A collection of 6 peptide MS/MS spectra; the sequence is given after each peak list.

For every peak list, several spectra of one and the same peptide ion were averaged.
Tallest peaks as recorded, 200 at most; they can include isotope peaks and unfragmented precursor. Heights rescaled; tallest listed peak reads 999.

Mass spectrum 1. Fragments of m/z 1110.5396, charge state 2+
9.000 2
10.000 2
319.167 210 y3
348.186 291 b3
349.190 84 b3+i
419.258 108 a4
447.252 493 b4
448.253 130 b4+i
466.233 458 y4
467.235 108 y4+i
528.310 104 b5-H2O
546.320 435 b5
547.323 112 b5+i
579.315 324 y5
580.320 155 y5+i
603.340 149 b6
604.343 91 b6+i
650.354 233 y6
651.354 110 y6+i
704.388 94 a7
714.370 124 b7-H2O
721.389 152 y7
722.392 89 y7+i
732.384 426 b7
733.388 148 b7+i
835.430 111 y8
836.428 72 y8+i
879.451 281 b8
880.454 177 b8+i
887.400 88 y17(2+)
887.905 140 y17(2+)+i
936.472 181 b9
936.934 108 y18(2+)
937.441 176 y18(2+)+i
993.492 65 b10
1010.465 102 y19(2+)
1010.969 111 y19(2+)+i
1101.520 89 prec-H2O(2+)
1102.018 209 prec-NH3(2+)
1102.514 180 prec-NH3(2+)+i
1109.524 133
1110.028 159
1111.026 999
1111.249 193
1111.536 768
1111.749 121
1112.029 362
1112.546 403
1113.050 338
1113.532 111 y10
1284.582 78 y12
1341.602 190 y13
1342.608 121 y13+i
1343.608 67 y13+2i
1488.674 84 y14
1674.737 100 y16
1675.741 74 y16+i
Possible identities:
  SLFVVGEFGGNDYNAALFSGR (prob. 99%)

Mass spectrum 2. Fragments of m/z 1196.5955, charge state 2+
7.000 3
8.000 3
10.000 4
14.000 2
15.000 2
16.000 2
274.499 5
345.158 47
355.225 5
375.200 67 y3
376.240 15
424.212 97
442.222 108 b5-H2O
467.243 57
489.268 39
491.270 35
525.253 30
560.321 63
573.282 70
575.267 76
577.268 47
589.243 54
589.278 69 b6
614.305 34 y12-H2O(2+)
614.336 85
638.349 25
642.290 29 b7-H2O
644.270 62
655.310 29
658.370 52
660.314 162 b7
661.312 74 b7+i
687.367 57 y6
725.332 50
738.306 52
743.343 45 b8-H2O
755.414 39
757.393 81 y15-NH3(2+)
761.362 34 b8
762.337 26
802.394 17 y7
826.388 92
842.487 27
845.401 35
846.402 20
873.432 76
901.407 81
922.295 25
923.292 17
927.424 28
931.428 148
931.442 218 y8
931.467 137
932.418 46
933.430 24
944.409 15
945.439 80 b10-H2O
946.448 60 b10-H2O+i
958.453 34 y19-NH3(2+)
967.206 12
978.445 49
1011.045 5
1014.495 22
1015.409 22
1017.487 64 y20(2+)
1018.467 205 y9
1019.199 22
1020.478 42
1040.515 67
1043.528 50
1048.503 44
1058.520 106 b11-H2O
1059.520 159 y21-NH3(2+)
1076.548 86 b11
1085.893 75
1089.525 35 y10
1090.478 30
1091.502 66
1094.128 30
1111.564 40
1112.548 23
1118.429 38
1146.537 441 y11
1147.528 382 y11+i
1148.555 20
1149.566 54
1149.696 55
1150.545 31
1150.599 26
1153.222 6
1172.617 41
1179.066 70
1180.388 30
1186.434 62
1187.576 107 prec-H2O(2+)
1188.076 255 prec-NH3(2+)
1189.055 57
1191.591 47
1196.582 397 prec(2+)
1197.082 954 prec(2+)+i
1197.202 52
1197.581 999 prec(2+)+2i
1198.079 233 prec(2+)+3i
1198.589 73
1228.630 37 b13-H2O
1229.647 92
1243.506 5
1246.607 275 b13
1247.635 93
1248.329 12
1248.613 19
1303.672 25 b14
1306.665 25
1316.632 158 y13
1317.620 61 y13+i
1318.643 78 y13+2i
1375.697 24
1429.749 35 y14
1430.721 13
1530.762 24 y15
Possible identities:
  SVATTEATTTIAVGASEDQALEAR (prob. 99%)

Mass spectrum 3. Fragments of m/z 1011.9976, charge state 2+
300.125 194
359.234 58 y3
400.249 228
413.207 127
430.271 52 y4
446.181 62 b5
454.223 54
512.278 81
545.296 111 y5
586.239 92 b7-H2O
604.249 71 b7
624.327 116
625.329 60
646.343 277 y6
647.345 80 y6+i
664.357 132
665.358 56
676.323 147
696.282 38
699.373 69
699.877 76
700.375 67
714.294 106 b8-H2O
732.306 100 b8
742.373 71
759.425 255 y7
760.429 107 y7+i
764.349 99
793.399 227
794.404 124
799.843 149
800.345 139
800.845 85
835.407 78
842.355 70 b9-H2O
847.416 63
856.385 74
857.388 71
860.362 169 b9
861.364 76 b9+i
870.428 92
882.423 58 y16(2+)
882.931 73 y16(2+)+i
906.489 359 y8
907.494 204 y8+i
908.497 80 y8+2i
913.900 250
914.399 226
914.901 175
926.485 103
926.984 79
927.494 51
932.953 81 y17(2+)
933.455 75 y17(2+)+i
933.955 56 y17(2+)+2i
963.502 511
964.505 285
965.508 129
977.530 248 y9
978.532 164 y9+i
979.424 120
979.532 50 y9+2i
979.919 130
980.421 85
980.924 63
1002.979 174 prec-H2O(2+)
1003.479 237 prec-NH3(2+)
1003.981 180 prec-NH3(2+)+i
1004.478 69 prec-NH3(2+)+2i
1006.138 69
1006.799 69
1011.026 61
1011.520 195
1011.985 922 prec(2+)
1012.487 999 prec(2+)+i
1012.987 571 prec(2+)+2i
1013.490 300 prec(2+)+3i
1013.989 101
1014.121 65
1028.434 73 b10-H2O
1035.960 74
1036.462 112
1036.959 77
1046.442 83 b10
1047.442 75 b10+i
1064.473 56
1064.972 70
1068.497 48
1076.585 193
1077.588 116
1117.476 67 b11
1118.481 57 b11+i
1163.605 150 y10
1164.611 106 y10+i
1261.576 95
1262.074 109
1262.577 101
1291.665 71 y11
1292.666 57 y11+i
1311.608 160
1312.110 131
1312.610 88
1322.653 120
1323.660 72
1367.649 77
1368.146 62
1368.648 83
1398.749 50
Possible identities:
  SATADGTQQWAFLTDALAR (prob. 99%)

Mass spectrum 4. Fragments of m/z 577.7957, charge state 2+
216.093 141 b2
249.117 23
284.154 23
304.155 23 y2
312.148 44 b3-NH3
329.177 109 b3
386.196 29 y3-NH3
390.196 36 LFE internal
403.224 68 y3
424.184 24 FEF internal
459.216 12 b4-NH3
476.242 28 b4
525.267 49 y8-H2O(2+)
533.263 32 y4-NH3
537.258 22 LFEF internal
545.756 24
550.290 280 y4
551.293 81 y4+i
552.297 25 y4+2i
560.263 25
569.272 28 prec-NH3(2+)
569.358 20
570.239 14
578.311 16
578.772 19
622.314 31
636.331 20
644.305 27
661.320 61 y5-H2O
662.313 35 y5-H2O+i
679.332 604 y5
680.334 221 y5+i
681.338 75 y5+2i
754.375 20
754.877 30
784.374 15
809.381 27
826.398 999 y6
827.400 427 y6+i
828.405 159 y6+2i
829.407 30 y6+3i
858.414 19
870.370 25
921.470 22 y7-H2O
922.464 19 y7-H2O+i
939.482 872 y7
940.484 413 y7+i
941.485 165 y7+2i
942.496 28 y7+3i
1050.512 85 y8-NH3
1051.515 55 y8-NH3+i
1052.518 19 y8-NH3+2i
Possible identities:
  SQLFEFVER (prob. 99%)

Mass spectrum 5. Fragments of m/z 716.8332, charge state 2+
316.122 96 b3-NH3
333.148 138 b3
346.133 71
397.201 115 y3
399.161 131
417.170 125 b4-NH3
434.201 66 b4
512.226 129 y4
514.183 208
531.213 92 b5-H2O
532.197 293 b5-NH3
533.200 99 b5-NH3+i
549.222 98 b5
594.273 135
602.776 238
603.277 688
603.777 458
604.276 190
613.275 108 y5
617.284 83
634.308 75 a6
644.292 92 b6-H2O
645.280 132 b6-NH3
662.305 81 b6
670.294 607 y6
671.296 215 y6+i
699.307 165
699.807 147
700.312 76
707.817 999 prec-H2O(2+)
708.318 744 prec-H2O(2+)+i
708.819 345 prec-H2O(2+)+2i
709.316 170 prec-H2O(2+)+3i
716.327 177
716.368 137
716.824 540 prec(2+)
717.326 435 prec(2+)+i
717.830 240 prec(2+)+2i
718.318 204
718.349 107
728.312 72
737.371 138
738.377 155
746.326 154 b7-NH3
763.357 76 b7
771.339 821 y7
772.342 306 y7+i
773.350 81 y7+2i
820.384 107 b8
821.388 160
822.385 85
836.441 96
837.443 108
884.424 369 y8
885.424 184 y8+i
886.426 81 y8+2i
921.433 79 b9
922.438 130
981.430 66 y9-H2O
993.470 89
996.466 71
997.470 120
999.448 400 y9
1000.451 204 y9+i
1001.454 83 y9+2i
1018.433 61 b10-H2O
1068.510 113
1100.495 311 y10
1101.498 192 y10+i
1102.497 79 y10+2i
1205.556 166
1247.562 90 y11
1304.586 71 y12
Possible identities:
  QGFTDLTGTDYSK (prob. 99%)

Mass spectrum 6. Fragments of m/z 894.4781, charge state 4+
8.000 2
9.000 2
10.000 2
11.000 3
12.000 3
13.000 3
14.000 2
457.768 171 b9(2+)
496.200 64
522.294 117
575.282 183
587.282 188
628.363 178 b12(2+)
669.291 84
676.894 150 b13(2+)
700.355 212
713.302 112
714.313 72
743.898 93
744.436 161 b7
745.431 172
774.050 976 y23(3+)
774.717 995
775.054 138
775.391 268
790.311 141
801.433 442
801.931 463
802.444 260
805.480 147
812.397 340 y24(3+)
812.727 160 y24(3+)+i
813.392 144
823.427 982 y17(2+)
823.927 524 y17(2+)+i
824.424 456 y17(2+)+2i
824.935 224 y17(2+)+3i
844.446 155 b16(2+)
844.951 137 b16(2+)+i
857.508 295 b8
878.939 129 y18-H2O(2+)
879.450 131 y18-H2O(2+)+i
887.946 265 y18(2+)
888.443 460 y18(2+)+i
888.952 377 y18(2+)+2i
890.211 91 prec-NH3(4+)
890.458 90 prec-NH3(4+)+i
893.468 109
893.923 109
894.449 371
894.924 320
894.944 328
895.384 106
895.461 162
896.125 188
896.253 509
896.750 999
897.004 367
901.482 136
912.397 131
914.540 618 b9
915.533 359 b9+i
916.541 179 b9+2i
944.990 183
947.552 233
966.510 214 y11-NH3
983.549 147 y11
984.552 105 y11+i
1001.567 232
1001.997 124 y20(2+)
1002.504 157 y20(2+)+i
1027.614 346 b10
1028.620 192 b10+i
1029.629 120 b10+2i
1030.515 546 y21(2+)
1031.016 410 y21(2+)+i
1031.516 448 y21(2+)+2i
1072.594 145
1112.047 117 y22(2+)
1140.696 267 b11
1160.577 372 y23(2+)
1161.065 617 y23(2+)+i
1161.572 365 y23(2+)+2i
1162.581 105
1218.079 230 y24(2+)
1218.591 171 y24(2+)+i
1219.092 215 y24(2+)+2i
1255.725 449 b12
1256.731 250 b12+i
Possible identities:
  SVHPPLLLGLLDPYGDIEPTETPHPSAALAGAVAR (prob. 90%)

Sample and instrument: Source species: Zea mays. Ions fragmented via CID.